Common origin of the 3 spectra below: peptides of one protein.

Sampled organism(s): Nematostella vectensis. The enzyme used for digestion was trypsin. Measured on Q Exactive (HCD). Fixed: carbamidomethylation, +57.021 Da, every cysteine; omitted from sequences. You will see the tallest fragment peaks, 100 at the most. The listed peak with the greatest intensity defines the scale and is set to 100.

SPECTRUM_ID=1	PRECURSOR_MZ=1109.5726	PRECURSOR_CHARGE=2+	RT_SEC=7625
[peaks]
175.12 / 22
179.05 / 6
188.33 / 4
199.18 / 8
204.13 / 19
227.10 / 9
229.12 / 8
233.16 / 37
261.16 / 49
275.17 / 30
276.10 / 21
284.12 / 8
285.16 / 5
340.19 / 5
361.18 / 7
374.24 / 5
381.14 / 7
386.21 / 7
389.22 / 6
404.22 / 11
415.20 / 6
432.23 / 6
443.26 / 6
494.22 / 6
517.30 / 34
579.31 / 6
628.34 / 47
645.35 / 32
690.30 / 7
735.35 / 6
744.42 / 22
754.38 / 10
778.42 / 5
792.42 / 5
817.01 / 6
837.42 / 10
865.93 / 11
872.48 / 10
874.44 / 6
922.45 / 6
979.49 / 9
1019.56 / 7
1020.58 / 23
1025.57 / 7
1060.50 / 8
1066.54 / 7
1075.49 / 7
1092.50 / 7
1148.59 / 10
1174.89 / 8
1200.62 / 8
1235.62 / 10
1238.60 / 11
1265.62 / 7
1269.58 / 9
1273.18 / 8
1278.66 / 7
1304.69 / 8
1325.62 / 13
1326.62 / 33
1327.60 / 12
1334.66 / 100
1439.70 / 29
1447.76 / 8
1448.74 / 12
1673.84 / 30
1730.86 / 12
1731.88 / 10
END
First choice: LFLNGPEIGEEFQVQLEAGK (almost certain, 99%)
What each peak is:
mz,ion
204.13,y2 +GK
275.17,y3 +A
404.22,y4 +E
517.30,y5 +L
645.35,y6 +Q
744.42,y7 +V
872.48,y8 +Q
1019.56,y9 +F
1148.59,y10 +E
1334.66,y12 +GE
1447.76,y13 +I
1673.84,y15 +PE
837.42,y15(2+)
1730.86,y16 +G
865.93,y16(2+)
979.49,y18(2+) +LN
261.16,b2 +LF
374.24,b3 +L
386.21,y4-H2O
754.38,b7-NH3
233.16,a2
227.10,internal-PE
284.12,internal-GPE
285.16,internal-LNG
340.19,internal-PEI
432.23,internal-FLNG

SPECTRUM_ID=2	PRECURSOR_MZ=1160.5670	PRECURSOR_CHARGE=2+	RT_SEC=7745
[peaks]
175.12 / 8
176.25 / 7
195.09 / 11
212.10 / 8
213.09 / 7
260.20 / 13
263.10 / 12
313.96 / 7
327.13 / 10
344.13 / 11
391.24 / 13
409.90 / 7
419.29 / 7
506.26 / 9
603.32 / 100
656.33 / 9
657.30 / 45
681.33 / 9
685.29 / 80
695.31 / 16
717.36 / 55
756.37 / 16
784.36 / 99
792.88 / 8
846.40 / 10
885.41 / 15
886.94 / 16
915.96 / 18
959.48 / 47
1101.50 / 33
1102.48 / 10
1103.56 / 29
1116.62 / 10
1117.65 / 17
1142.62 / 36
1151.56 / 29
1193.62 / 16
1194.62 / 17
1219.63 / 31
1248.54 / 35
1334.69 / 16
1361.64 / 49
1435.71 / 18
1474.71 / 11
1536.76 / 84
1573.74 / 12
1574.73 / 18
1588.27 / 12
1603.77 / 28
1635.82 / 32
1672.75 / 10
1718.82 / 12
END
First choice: DFLDGHVTTDFILENPDMLK (almost certain, 99%)
What each peak is:
mz,ion
260.20,y2 +LK
391.24,y3 +M
506.26,y4 +D
603.32,y5 +P
717.36,y6 +N
846.40,y7 +E
959.48,y8 +L
1219.63,y10 +FI
1334.69,y11 +D
1435.71,y12 +T
1536.76,y13 +T
1635.82,y14 +V
886.94,y15(2+) +H
263.10,b2 +DF
685.29,b6
784.36,b7 +V
885.41,b8 +T
1101.50,b10 +TD
1248.54,b11 +F
1361.64,b12 +I
681.33,b12(2+)
1474.71,b13 +L
1603.77,b14 +E
657.30,a6
756.37,a7
1151.56,precursor-H2O(2+)
195.09,internal-GH
212.10,internal-NP
213.09,internal-PD
327.13,internal-NPD
344.13,internal-PDM

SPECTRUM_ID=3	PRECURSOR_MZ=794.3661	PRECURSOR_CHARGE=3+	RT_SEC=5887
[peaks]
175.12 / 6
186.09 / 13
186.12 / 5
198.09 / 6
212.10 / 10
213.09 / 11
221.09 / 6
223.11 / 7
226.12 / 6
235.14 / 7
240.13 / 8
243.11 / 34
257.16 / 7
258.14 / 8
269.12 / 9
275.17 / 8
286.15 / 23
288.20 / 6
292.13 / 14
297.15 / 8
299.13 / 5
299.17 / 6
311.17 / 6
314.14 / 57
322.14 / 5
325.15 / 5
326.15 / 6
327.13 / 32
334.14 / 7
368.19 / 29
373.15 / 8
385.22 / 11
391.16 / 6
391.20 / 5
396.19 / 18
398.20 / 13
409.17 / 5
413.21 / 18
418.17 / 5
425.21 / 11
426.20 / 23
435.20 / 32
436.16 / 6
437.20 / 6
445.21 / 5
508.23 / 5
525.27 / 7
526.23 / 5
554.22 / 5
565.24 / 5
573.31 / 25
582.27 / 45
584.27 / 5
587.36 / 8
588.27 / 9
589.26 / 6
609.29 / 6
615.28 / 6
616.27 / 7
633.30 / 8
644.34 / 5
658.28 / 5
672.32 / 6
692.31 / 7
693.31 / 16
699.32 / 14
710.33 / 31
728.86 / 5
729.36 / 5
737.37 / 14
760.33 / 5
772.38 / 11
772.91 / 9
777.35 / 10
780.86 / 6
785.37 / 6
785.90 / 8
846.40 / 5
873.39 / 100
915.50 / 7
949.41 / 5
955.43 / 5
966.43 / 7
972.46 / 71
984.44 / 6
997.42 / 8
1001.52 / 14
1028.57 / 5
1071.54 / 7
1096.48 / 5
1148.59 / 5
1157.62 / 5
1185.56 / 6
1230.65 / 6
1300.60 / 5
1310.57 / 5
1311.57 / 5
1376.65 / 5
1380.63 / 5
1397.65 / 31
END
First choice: GANAVGYTSYPDNVVYQFCQK (almost certain, 99%)
What each peak is:
mz,ion
275.17,y2 +QK
435.20,y3 +C
582.27,y4 +F
710.33,y5 +Q
873.39,y6 +Y
437.20,y6(2+)
972.46,y7 +V
1071.54,y8 +V
1185.56,y9 +N
1300.60,y10 +D
1397.65,y11 +P
699.32,y11(2+)
780.86,y12(2+) +Y
243.11,b3 +GAN
314.14,b4 +A
413.21,b5 +V
633.30,b7 +GY
984.44,b10 +TSY
1310.57,b13 +PDN
257.16,y2-H2O
258.14,y2-NH3
418.17,y3-NH3
565.24,y4-NH3
693.31,y5-NH3
955.43,y7-NH3
1380.63,y11-NH3
396.19,b5-NH3
615.28,b7-H2O
616.27,b7-NH3
966.43,b10-H2O
286.15,a4
385.22,a5
186.09,internal-AN
213.09,internal-PD
221.09,internal-GY
292.13,internal-YQ
322.14,internal-GYT
327.13,internal-PDN
391.20,internal-VYQ
409.17,internal-GYTS
426.20,internal-PDNV
525.27,internal-PDNVV
1311.57,b13 M+1

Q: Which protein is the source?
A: Pyruvate carboxylase (NEMVEDRAFT_v1g178585, A7RIZ1).

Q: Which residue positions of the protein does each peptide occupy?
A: DFLDGHVTTDFILENPDMLK (483-502), GANAVGYTSYPDNVVYQFCQK (663-683), LFLNGPEIGEEFQVQLEAGK (1056-1075).

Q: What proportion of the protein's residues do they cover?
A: The peptides include 61 of the 1200 residues of the protein (5%).